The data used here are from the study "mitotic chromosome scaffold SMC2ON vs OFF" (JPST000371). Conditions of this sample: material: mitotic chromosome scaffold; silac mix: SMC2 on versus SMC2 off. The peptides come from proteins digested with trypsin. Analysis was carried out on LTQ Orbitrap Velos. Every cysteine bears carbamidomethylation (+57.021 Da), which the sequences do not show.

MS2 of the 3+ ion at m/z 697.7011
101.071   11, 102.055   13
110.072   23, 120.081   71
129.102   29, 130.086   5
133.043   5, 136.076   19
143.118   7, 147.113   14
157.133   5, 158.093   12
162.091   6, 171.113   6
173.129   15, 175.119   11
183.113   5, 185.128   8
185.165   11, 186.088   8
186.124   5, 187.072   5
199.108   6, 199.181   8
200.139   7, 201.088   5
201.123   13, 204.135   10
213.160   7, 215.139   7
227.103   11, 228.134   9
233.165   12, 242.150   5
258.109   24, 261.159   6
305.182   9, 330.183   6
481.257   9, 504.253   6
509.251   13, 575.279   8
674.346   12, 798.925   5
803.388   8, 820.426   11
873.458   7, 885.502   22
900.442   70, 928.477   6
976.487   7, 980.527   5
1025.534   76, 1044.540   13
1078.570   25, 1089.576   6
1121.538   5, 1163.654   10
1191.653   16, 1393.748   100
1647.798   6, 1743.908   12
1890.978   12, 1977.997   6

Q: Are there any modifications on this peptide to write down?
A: No, none.

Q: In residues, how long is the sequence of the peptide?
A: It contains 18 residues.

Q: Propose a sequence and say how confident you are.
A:
* LSFFALRDQIPEVANNEK [almost certain, 99%]

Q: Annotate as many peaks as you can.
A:
immonium Q: 101.071
immonium E: 102.055
immonium F: 120.081
y1-H2O: 129.102
y1-NH3: 130.086
y1: 147.113
a2: 173.129
b2-H2O: 183.113
b2: 201.123
b3-H2O: 330.183
y5: 575.279
y6: 674.346
y14++: 798.925
y7: 803.388
y8: 900.442
b9: 1078.570
a10: 1163.654
b10: 1191.653
y15: 1743.908
y16: 1890.978
y17: 1977.997

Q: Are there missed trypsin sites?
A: 1 found, after R7.